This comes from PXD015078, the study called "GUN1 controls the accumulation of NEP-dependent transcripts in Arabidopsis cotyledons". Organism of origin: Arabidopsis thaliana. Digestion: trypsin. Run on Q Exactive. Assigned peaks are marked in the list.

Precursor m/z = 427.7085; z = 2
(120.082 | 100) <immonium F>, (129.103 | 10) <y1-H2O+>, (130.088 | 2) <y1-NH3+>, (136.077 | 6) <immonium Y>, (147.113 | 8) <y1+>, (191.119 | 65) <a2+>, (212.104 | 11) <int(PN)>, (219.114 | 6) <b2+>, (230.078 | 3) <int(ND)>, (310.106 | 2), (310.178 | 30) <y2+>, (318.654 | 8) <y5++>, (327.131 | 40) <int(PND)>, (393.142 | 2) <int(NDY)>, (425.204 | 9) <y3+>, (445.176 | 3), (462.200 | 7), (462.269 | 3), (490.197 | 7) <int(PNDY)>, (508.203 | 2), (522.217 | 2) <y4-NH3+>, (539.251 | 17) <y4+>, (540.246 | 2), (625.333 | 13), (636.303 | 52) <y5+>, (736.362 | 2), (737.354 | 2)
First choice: AFPNDYK, probability 0.99
Explained intensity: 92%
Bonds covered: 5 of 6
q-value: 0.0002
Precursor neutral mass: 853.402 Da
Order taken from the database: A1-F2